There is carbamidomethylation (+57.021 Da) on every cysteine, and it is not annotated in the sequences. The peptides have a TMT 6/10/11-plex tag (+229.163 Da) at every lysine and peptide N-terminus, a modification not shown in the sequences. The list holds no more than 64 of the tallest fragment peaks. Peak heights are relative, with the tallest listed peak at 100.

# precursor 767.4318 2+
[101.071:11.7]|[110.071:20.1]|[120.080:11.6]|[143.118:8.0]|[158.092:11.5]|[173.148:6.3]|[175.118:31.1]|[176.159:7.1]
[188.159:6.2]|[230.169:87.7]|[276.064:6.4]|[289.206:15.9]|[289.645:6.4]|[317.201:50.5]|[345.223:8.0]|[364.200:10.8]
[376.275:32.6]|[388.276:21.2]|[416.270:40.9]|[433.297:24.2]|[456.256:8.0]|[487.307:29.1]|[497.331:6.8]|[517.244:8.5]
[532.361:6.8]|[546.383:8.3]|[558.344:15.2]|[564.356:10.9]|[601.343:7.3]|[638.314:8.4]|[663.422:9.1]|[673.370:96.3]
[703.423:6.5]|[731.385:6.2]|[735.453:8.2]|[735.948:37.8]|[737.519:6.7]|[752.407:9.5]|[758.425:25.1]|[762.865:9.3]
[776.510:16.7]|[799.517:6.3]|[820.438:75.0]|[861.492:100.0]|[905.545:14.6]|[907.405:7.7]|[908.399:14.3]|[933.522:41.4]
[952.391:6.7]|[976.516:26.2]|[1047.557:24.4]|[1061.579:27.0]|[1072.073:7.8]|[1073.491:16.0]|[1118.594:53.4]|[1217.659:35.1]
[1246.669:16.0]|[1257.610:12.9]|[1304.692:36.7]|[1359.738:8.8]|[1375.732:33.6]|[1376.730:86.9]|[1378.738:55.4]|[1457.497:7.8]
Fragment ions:
175.118	y_1 +R
345.223	y_3 +GI
601.343	y_5 +QQ
861.492	y_7 +FI
976.516	y_8 +D
1047.557	y_9 +A
1118.594	y_10 +A
1217.659	y_11 +V
317.201	b_1 +S
416.270	b_2 +V
487.307	b_3 +A
558.344	b_4 +A
673.370	b_5 +D
820.438	b_6 +F
933.522	b_7 +I
1061.579	b_8 +Q
1246.669	b_10 +QG
1359.738	b_11 +I
158.092	y_1-NH3
456.256	y_4-NH3
289.206	a_1
388.276	a_2
758.425	precursor-H2O^2
101.071	imm(Q)
120.080	imm(F)
230.169	cleaved tag
Matches:
1. SVAADFIQQGIR	near certain
PTMs: only the fixed ones
Molecular formula: C65[13C]4H113N18[15N]O20
Share of listed intensity explained: 60%
Backbone bonds with an ion: 11 of 11
Species: Felis catus
Precursor neutral mass: 1532.849 Da
Residues the ladder does not order: none

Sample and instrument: The sample is from Felis catus. The protease here was trypsin. Instrument of acquisition: Orbitrap Fusion Lumos.